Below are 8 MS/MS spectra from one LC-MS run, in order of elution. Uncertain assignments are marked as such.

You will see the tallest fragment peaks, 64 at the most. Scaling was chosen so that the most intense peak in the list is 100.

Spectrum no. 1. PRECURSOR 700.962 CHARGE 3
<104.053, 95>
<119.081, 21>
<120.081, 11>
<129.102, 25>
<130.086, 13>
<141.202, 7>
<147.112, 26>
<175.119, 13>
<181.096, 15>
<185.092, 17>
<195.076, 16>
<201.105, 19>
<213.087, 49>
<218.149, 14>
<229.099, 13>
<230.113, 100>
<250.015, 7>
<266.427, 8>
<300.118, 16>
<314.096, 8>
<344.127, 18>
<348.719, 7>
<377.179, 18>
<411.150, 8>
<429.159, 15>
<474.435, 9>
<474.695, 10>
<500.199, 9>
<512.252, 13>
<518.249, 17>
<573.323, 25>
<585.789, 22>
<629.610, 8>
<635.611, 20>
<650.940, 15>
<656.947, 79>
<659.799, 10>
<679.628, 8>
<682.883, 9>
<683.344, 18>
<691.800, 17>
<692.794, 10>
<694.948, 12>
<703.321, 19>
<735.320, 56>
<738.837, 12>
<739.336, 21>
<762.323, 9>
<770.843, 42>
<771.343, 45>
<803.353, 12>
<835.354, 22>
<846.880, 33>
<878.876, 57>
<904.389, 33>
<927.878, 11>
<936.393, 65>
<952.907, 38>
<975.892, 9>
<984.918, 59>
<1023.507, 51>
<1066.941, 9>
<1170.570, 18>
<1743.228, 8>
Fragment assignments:
y1 +K	147.112
y2 +A	218.149
y8^2+	518.249
y11^2+ +MTD	691.800
y12^2+ +S	735.320
y13^2+ +A	770.843
y14^2+ +E	835.354
y15^2+ +S	878.876
y16^2+ +D	936.393
y17^2+ +P	984.918
y17^3+	656.947
b2 +MP	229.099
b3 +D	344.127
y1-H2O	129.102
y1-NH3	130.086
y12-CH4SO^2+	703.321
y13-CH4SO^2+	738.837
y13-NH3^2+	762.323
y15-CH4SO^2+	846.880
y16-CH4SO^2+	904.389
y16-NH3^2+	927.878
a2	201.105
precursor-NH3^3+	694.948
internal PDS	300.118
internal PDSE	429.159
internal PDSEA	500.199
imm(M)	104.053
y13-CH4SO^2+ isotope	739.336
y13^2+ isotope	771.343
Rank 1: MPDSEASMTDQQREEM[Oxidation]AK with an M+1 precursor (70%) / MPDSEASM[Oxidation]TDQQREEMAK with an M+1 precursor (30%)
Protein's organism: Marchantia polymorpha

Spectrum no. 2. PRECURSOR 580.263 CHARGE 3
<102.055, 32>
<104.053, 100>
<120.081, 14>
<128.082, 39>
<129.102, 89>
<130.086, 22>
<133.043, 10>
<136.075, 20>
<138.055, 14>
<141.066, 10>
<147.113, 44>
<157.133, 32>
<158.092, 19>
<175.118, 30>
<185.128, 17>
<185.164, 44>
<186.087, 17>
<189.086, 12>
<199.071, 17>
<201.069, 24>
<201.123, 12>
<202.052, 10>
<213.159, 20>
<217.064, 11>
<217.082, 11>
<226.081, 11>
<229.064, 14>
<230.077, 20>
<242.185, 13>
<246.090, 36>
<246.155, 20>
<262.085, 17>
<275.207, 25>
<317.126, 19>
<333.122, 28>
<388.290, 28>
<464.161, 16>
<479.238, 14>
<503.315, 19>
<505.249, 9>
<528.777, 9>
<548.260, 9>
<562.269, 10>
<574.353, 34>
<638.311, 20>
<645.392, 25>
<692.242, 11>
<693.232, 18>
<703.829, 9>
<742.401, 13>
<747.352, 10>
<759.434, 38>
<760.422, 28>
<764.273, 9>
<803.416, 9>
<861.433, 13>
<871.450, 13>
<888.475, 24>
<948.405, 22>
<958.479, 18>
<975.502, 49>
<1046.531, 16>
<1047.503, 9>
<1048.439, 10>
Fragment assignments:
y1 +K	147.113
y2 +K	275.207
y3 +L	388.290
y4 +D	503.315
y5 +A	574.353
y6 +A	645.392
y7 +N	759.434
y8 +E	888.475
y9 +S	975.502
y12^2+ +NN[Deamidated]A	638.311
y14^2+ +AM[Oxidation]	747.352
b2 +MN	246.090
b3 +A	317.126
b4 +M[Oxidation]	464.161
b6 +NN[Deamidated]	693.232
b7 +A	764.273
y1-H2O	129.102
y1-NH3	130.086
y7-NH3	742.401
y8-NH3	871.450
y9-NH3	958.479
b2-NH3	229.064
internal NA-CO	158.092
internal NA	186.087
internal SE-CO	189.086
internal SE-H2O	199.071
internal SE	217.082
internal NN[Deamidated]	230.077
internal LK	242.185
internal M[Oxidation]N	262.085
internal NAM[Oxidation]	333.122
imm(E)	102.055
imm(M)	104.053
Rank 1: MNAM[Oxidation]NN[Deamidated]ASENAADLKK (50%) / MNAM[Oxidation]N[Deamidated]NASENAADLKK (35%) / M[Oxidation]NAMNN[Deamidated]ASENAADLKK (15%)

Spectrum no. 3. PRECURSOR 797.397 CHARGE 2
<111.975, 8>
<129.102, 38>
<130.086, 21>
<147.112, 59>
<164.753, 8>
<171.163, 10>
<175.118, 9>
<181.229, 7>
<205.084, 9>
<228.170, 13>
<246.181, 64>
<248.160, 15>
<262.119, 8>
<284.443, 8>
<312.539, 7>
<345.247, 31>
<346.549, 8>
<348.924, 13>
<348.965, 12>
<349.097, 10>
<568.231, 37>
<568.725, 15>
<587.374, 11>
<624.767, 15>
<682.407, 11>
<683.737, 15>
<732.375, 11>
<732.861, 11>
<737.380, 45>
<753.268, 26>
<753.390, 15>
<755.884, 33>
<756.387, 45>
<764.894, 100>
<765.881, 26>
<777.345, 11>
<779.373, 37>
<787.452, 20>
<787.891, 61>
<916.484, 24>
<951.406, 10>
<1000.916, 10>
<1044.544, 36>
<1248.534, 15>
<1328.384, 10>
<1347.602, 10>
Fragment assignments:
y1 +K	147.112
y2 +V	246.181
y3 +V	345.247
y5 +EL	587.374
y7 +AE	787.452
y8 +E	916.484
y9 +Q	1044.544
y13^2+	732.375
b10^2+	568.231
b11 +L	1248.534
b11^2+	624.767
b12 +V	1347.602
y1-H2O	129.102
y1-NH3	130.086
y2-H2O	228.170
precursor-CH4SO^2+	764.894
precursor-H2O^2+	787.891
Rank 1: EGM[Oxidation]SKQEAEELVVK with an M+1 precursor (99%)
Protein's organism: Marchantia polymorpha

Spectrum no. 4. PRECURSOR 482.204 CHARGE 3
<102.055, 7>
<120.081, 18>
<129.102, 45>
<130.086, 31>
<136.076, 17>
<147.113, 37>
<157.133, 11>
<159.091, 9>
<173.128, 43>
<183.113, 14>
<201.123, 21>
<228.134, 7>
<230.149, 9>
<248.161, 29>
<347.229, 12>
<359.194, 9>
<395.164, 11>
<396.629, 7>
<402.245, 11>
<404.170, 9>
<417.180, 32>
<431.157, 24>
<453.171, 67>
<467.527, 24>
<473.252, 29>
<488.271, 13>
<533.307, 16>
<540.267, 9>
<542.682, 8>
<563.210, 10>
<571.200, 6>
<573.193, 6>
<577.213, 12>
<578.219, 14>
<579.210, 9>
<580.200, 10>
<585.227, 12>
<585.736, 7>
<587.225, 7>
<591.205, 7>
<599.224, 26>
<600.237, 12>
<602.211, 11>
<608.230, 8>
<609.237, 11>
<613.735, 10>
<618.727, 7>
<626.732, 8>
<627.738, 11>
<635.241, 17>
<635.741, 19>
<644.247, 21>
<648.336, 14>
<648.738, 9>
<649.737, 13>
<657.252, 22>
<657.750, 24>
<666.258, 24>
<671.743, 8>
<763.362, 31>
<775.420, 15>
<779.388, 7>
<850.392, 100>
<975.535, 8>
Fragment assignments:
y1 +K	147.113
y2 +T	248.161
y4 +YE	540.267
y9^2+	609.237
y10^2+ +N	666.258
b2 +LN	228.134
y1-H2O	129.102
y1-NH3	130.086
y2-H2O	230.149
y3-H2O	359.194
y9-H2O^2+	600.237
y10-H2O^2+	657.252
y10-NH3^2+	657.750
imm(E)	102.055
imm(Y)	136.076
Rank 1: LNYYTPDYETK plus a potassium ion in place of a proton (+37.956 Da), site not determined (90%)

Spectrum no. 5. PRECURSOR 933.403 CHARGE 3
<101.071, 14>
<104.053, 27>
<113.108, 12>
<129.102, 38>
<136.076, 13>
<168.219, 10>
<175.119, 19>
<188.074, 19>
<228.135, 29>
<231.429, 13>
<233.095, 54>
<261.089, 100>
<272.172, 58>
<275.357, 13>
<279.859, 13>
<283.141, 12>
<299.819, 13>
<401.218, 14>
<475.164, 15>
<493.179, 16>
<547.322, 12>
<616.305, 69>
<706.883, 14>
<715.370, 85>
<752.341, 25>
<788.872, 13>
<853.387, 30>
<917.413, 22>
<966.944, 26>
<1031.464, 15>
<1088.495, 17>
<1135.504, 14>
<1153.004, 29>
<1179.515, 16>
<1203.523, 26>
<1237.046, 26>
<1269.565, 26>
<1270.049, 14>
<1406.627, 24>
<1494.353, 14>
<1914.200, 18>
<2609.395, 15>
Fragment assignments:
y1 +R	175.119
y2 +P	272.172
y3 +E	401.218
y5 +SQ	616.305
y6 +V	715.370
y15^2+	917.413
y16^2+ +V	966.944
y17^2+ +E	1031.464
y18^2+ +N	1088.495
y19^2+ +E	1153.004
y20^2+ +T	1203.523
b2 +ME	261.089
b4 +MT	493.179
b4-H2O	475.164
a2	233.095
imm(Q)	101.071
imm(M)	104.053
Rank 1: MEMTENEVEEKQDEM[Oxidation]NVVSQEPR with an M+1 precursor (99%)

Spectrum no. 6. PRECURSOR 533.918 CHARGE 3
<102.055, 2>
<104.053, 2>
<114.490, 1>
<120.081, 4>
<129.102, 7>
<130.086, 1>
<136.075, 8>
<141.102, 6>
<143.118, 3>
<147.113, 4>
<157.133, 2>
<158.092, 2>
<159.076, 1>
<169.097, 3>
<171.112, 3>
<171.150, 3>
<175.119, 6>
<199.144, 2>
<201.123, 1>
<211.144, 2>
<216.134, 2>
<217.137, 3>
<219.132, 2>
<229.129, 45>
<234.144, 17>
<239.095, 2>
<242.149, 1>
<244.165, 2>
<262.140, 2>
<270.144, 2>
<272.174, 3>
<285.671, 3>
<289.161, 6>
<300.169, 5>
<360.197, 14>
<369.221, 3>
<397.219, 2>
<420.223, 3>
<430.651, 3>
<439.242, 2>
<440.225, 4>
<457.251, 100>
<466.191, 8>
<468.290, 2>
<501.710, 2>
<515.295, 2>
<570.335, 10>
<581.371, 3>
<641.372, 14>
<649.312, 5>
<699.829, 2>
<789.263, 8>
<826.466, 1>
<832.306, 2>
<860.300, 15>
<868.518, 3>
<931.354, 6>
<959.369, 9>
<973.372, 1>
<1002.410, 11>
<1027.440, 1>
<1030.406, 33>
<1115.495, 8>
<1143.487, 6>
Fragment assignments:
y1 +R	175.119
y3 +GG	289.161
y4 +A	360.197
y5 +P	457.251
y5^2+	229.129
y6 +L	570.335
y6^2+	285.671
y7 +A	641.372
y13^2+	649.312
y14^2+ +T	699.829
b8	789.263
b9 +A	860.300
b10 +V	959.369
b11 +A	1030.406
b12 +L	1143.487
y1-NH3	158.092
y5-NH3	440.225
a9	832.306
a11	1002.410
a12	1115.495
internal PA-CO	141.102
internal AV-CO	143.118
internal TG	159.076
internal PA	169.097
internal AV	171.112
internal LP	211.144
internal AVA	242.149
imm(Y)	136.075
Rank 1: GGSTGYEDAVALPAGGR with a sodium ion in place of a proton (+21.982 Da); the site is not settled (90%)
Protein's organism: Marchantia polymorpha

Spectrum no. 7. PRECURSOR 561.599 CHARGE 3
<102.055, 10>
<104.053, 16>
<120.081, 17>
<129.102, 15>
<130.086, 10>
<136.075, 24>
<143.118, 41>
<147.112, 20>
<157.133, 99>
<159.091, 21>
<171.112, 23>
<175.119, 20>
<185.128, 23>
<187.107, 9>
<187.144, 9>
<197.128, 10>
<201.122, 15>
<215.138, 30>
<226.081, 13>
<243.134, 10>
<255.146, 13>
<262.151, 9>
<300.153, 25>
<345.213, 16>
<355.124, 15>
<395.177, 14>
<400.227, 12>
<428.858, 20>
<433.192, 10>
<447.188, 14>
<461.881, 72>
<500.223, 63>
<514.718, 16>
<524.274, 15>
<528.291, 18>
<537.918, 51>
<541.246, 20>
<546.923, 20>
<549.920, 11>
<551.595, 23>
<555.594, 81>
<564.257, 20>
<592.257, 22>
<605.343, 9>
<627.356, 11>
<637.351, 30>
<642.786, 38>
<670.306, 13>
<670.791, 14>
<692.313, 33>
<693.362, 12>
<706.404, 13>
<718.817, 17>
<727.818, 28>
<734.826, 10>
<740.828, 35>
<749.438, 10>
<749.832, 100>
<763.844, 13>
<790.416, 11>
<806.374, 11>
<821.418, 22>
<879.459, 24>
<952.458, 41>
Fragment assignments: no assignments
Rank 1: unknown

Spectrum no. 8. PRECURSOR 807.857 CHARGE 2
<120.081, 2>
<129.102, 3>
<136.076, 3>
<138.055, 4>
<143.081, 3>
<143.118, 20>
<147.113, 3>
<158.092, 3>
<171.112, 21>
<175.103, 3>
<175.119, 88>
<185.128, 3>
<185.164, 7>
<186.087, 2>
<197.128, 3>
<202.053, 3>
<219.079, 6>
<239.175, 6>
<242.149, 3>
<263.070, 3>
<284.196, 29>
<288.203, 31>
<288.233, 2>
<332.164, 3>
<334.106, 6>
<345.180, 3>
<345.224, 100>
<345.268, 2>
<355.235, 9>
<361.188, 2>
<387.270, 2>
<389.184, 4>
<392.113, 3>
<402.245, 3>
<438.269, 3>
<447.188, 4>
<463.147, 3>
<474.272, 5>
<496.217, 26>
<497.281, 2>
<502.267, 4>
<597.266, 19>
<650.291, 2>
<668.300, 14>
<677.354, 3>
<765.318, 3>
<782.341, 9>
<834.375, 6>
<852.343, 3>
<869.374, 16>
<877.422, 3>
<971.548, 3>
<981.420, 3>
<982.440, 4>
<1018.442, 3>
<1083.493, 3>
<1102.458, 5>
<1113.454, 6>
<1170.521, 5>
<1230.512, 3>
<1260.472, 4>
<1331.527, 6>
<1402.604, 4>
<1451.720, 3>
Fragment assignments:
y1 +R	175.119
y2 +L	288.203
y3 +G	345.224
y4 +C[Trioxidation]	496.217
y5 +T	597.266
y6 +A	668.300
y7 +N	782.341
y8 +S	869.374
y10 +DE	1113.454
y11 +M[Oxidation]	1260.472
y12 +A	1331.527
b2 +GI	171.112
b3 +L	284.196
b4 +A	355.235
b5 +M[Oxidation]	502.267
b10	1018.442
y1-NH3	158.092
y6-H2O	650.291
y7-NH3	765.318
y8-NH3	852.343
b5-CH4SO	438.269
b11-NH3	1102.458
a2	143.118
a5	474.272
internal LA	185.128
internal NA	186.087
internal AM[Oxidation]	219.079
internal M[Oxidation]D	263.070
internal LAM[Oxidation]	332.164
internal AM[Oxidation]D	334.106
internal M[Oxidation]DE	392.113
internal LAM[Oxidation]D	447.188
internal AM[Oxidation]DE	463.147
Rank 1: GILAM[Oxidation]DESNATC[Trioxidation]GLR (90%)
Protein's organism: Marchantia polymorpha

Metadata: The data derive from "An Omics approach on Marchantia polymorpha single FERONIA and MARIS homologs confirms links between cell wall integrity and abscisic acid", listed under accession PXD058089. The material is from Marchantia polymorpha. Sample details: run type: fraction series; material: thallus with rhizoids; pooled conditions: Tak-1, Tak-2, Mpfer-1, Mpmri-1; extract: strong cation exchange fractionation; fraction: SCX fraction 5. The peptides come from proteins digested with trypsin. Fragmentation: HCD; instrument: Q Exactive Plus.